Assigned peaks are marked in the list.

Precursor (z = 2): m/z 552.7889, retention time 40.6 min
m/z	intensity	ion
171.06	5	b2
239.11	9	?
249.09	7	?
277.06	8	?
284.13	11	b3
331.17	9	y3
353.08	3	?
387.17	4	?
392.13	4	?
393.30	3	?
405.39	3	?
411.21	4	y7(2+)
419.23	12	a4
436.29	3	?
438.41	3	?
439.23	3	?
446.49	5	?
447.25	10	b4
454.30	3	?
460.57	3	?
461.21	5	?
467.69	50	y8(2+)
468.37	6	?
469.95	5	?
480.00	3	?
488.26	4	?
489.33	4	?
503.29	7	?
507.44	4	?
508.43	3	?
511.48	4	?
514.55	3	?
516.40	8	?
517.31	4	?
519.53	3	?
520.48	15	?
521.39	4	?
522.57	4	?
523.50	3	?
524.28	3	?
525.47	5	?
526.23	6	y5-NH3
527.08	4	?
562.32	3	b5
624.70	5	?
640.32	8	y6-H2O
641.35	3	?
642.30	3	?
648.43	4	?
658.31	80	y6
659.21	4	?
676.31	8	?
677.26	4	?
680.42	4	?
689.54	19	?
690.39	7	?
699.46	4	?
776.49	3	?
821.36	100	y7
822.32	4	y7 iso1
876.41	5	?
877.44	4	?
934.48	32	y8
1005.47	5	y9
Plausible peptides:
1) VAIYS(+27.99)PDGVR (prob. 0.90)
Elemental formula: C49H77N13O16
Precursor error: +1.9 ppm
Matched intensity: 58%
Bond coverage: 6 of 9
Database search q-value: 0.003
Measured neutral mass: 1103.563 Da
Order not shown by the fragments: P6-D7, G8-R10

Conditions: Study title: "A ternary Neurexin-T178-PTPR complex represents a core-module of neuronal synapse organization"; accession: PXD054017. Species in the dataset: Mus musculus and Rattus norvegicus. Brain or neuron membrane fractions solubilized in CL-91, affinity-purified, run briefly on SDS-PAGE, lanes cut in two sections, in-gel trypsin digest; nanoLC C18, acetic acid/acetonitrile gradient, Orbitrap Elite (CID top10) or Q Exactive HF-X (HCD top25), positive mode. The sample: material: brain membrane fraction; treatment: affinity purification with anti-NRX1-3; method: Orbitrap Elite, CID top10. The protease used was trypsin. How were the ions fragmented? By CID. MS2 resolution: low (0.5 m/z tolerance).